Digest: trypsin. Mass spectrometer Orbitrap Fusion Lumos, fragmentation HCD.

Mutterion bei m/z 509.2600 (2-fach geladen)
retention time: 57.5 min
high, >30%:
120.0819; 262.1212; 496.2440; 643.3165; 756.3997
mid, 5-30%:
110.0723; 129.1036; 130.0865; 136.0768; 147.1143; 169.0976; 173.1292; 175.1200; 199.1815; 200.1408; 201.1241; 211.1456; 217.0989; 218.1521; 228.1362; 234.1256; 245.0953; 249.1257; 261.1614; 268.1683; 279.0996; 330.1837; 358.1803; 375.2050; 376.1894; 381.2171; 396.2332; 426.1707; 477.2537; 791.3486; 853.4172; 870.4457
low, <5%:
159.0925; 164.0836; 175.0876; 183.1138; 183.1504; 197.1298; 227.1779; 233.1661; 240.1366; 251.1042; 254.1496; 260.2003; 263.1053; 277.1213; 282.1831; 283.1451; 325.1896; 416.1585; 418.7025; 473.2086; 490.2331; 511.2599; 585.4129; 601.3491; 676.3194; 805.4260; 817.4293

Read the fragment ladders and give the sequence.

The precursor is at m/z 509.2600, its charge is 2+, and its neutral mass is 1016.505 Da.

y series, read from the C-terminus, beginning at water plus a proton (19.018):
y1 147.1143: +128.0965 = K
y2 218.1521: +71.0378 = A
y3 381.2171: +163.0650 = Y
y4 496.2440: +115.0269 = D
y5 643.3165: +147.0725 = F
y6 756.3997: +113.0832 = L/I
y7 870.4457: +114.0460 = N
Going from the last y ion to the whole peptide (MH+): 147.07 = F

Starting from a proton (1.007), the b series reads from the N-terminus:
b2 262.1212: +261.1139 = possibly F + N (order not shown)
b3 375.2050: +113.0838 = L/I

With a calculated mass of 1016.497 Da, FNLFDYAK is the matched peptide. The steps do not tell L from I, so the letters chosen there are not shown by the ladders.

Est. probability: 99%
Labelled peaks: 147.1143 = y1 | 218.1521 = y2 | 381.2171 = y3 | 496.2440 = y4 | 643.3165 = y5 | 756.3997 = y6 | 870.4457 = y7 | 262.1212 = b2 | 375.2050 = b3 | 129.1036 = y1-H2O | 130.0865 = y1-NH3 | 200.1408 = y2-H2O | 201.1241 = y2-NH3 | 853.4172 = y7-NH3 | 245.0953 = b2-NH3 | 358.1803 = b3-NH3 | 234.1256 = a2 | 228.1362 = int. NL | 233.1661 = int. LF-CO | 251.1042 = int. DY-CO | 261.1614 = int. LF | 263.1053 = int. FD | 279.0996 = int. DY | 376.1894 = int. LFD | 426.1707 = int. FDY | 490.2331 = int. NLFD | 120.0819 = immonium F | 136.0768 = immonium Y